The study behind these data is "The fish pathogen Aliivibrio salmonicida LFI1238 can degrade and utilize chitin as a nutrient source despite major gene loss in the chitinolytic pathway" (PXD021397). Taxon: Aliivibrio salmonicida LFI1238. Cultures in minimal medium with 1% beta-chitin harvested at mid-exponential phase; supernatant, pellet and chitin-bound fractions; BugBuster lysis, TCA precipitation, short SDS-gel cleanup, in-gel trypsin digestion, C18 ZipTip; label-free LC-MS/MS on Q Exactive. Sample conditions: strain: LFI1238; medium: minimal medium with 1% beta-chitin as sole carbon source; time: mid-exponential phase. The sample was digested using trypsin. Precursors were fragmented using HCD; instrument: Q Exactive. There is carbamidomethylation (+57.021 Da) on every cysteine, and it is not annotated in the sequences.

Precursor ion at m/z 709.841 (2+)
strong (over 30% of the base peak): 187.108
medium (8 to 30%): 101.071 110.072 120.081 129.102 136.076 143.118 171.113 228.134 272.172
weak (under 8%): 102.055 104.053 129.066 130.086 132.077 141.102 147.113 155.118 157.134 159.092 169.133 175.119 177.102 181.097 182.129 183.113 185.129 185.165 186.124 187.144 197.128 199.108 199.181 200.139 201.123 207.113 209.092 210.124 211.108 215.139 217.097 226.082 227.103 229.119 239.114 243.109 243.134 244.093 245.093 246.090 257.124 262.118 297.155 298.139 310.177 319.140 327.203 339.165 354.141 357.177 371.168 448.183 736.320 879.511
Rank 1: AVGFNELMNQQPA [0.90]
Modifications: none
Formula: C61H95N17O20S
Calculated monoisotopic mass: 1417.6660 Da
Intensity explained: 63%
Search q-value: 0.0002
Precursor neutral mass: 1417.667 Da
Interpreted peaks:
Q immonium: 101.071
E immonium: 102.055
M immonium: 104.053
F immonium: 120.081
a2+: 143.118
b2+: 171.113
y2+: 187.108
a3+: 200.139
b3-H2O+: 210.124
int(EL-CO): 215.139
int(NE-H2O): 226.082
b3+: 228.134
int(NQ): 243.109
int(EL): 243.134
int(NE): 244.093
int(MN): 246.090
int(QQ): 257.124
int(FN): 262.118
y3-H2O+: 297.155
y3-NH3+: 298.139
int(GFN): 319.140
int(NEL-H2O): 339.165
int(NEL): 357.177
int(NQQ): 371.168
int(GFNE): 448.183